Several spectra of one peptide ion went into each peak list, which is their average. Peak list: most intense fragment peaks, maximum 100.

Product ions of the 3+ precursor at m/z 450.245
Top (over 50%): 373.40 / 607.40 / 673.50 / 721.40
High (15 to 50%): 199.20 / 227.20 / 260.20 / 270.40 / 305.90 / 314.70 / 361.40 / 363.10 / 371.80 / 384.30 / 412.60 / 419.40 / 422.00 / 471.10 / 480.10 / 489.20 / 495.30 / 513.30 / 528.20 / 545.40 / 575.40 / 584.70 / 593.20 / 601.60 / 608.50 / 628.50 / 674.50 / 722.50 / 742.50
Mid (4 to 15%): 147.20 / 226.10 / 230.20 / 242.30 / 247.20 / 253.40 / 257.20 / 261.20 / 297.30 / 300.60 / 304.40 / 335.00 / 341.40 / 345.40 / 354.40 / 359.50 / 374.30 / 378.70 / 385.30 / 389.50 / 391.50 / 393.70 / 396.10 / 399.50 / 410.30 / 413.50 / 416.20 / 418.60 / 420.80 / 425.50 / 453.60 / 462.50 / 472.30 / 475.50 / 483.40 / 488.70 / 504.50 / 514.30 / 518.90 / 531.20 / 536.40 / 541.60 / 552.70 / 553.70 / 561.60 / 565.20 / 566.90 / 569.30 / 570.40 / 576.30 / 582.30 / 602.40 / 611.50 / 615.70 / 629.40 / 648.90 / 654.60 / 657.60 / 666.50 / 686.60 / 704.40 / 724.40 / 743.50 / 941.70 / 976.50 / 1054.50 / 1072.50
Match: RLNEDNYALLK, probability 99%
PTMs: none; Formula: C59H97N17O19; Monoisotopic mass: 1347.7147 Da; Backbone bonds with an ion: 9 of 10; Species: Schizosaccharomyces pombe
Annotation:
147.20 → y1
242.30 → a2 or y2-18
257.20 → b4^2
260.20 → y2
270.40 → b2
304.40 → y5^2
305.90 → b5-18^2
314.70 → b5^2
361.40 → y6^2
371.80 → b6^2
373.40 → y3
374.30 → y3 iso1
384.30 → b3
385.30 → b3 iso1
453.60 → b7^2
483.40 → y8^2
488.70 → b8^2
495.30 → b4-18
513.30 → b4
514.30 → b4 iso1
545.40 → b9^2
607.40 → y5
608.50 → y5 iso1
628.50 → b5
629.40 → b5 iso1
721.40 → y6
722.50 → y6 iso1
742.50 → b6
743.50 → b6 iso1
976.50 → b8

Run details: This one is from Schizosaccharomyces pombe. Fragmentation was done with CID. Fragment tolerance: 0.5 m/z.